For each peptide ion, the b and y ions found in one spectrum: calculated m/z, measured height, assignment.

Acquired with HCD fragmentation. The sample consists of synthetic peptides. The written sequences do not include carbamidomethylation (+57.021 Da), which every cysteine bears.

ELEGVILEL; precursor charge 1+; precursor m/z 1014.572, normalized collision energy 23
641.350[999] (b6);
754.435[756] (b7);
883.477[744] (b8);
528.266[683] (b5);
487.313[159] (y4);
772.445[68] (y7);
429.198[62] (b4);
243.134[55] (b2);
261.145[51] (y2);
643.403[43] (y6);
372.177[36] (b3);
374.229[32] (y3);
586.381[22] (y5)

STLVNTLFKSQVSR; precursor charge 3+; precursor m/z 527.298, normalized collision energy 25
696.404[999] (y12^2);
639.862[701] (y11^2);
590.328[519] (y10^2);
189.087[190] (b2);
533.306[77] (y9^2);
576.310[62] (y5);
302.171[59] (b3);
851.473[59] (y7);
482.782[46] (y8^2);
426.240[42] (y7^2);
746.928[37] (y13^2);
704.405[34] (y6);
352.706[23] (y6^2);
401.239[22] (b4);
515.282[22] (b5);
361.219[17] (y3);
964.557[15] (y8);
489.278[12] (y4);
262.151[12] (y2);
175.119[9] (y1);
1179.648[7] (y10);
1065.605[7] (y9);
616.330[2] (b6);
288.659[2] (y5^2);
729.414[1] (b7)

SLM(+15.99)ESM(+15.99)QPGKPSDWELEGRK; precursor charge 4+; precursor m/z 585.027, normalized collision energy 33
749.886[999] (y13^2);
602.362[535] (y5);
201.123[482] (b2);
608.801[462] (y10^2);
712.994[396] (y18^3);
731.405[315] (y6);
489.278[307] (y4);
1216.596[264] (y10);
360.235[226] (y3);
147.113[203] (y1);
459.246[184] (y7^2);
301.685[178] (y5^2);
917.484[154] (y7);
930.949[151] (y16^2);
701.360[147] (y12^2);
348.159[98] (b3);
813.915[90] (y14^2);
663.983[76] (y17^3);
500.260[65] (y13^3)